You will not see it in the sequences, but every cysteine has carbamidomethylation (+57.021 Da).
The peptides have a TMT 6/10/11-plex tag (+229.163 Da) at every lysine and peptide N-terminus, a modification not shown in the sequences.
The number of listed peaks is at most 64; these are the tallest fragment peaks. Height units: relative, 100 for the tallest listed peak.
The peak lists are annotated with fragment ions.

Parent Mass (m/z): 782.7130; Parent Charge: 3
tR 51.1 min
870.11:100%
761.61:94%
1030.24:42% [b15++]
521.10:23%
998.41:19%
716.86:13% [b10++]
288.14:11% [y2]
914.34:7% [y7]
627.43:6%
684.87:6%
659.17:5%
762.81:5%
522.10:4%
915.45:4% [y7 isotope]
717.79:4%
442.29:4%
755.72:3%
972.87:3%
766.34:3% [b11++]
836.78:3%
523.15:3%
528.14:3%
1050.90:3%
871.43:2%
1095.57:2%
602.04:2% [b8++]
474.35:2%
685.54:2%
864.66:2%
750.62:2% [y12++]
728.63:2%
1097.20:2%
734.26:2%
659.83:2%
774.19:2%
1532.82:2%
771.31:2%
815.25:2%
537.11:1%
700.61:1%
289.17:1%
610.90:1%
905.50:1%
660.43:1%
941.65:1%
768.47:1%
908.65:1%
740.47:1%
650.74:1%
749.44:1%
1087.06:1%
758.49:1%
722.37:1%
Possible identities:
1) SM[Oxidation]NLRPEEDDVPWEDLR (prob. 0.99)
Modifications: oxidation on M2 | Elemental formula: C97[13C]4H157N26[15N]O35S | Calculated monoisotopic mass: 2345.1161 Da | Explained intensity: 20% | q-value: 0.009 | From protein: N-alpha-acetyltransferase 25, NatB auxiliary subunit (Naa25, Q8BWZ3) | Position in protein: 637-653 | Measured neutral mass: 2345.117 Da

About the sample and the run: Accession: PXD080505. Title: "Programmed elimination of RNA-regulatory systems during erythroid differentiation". Species in the dataset: Homo sapiens and Mus musculus. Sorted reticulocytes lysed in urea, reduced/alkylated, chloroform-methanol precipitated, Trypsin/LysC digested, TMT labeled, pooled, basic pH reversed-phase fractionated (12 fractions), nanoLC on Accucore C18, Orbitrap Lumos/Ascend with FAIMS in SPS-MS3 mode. The sample: material: sorted blood reticulocytes; method: TMT multiplexed, SPS-MS3 with FAIMS; fraction: BPRP fraction 07. Digested with trypsin. Acquired with CID fragmentation. Fragment m/z values are accurate only to about 0.5.